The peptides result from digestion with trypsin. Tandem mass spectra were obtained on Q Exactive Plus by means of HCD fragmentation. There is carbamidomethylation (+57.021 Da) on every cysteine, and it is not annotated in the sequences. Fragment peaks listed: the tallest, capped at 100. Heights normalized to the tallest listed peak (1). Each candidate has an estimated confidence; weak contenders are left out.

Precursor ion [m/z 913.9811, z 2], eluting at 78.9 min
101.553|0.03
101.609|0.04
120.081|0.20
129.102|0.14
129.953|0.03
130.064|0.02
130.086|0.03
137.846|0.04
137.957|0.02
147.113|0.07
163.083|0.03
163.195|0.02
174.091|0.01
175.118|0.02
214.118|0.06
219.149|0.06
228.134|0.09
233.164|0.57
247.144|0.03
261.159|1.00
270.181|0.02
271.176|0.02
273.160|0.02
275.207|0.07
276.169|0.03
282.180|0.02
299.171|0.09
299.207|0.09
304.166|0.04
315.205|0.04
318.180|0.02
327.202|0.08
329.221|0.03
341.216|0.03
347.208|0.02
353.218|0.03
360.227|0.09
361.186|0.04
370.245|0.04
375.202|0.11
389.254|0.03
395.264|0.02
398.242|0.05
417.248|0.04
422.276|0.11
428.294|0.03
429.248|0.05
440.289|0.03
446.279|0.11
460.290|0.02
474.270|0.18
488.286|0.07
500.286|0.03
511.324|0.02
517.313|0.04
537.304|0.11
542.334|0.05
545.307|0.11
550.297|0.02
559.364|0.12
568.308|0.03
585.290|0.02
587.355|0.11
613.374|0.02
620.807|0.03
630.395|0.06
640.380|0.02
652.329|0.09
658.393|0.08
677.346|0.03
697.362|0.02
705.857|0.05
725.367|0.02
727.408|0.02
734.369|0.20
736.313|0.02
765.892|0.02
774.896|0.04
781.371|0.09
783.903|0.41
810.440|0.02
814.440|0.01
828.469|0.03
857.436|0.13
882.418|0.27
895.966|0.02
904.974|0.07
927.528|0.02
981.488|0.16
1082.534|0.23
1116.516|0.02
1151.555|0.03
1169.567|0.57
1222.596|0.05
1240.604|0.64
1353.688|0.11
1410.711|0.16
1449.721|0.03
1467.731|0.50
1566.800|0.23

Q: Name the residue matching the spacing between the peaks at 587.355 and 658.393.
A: The separation is 71.038, consistent with alanine (A) at residue mass 71.037.

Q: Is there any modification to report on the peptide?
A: No modifications to list.

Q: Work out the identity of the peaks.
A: Imm-F 120.081, y1-18 129.102, y1-17 130.086, y1 147.113, internal-VGG 214.118, internal-FV-28 219.149, internal-GGL 228.134, a2 233.164, internal-FV 247.144, b2 261.159, y2 275.207, internal-FK 276.169, internal-GGLA 299.171, internal-FVG 304.166, internal-VGGL 327.202, b3 360.227, internal-FVGG 361.186, a4 389.254, b4 417.248, y3 422.276, a5 446.279, b5 474.270, y4 537.304, y10^2+ 585.290, b6 587.355, y11^2+ 620.807, a7 630.395, b7-18 640.380, y5 652.329, b7 658.393, y12^2+ 677.346, y13^2+ 705.857, y14-18^2+ 725.367, b8-18 727.408, y14^2+ 734.369, y15-18^2+ 774.896, y6 781.371, y15^2+ 783.903, y16^2+ 857.436, y7 882.418, precursor-18^2+ 904.974, b10-18 927.528, y8 981.488, y9 1082.534, y10-18 1151.555, y10 1169.567, y11-18 1222.596, y11 1240.604, y12 1353.688, y13 1410.711, y14-18 1449.721, y14 1467.731, y15 1566.800

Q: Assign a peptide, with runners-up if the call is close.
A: IFVGGLASTVTEDDFKK 0.99

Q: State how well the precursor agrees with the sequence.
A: Error in ppm: +0.8 (calculated m/z 913.9804).

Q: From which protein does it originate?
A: RRM domain-containing protein (AXG93_3617s1200, A0A176WDB5), residues 108 to 124.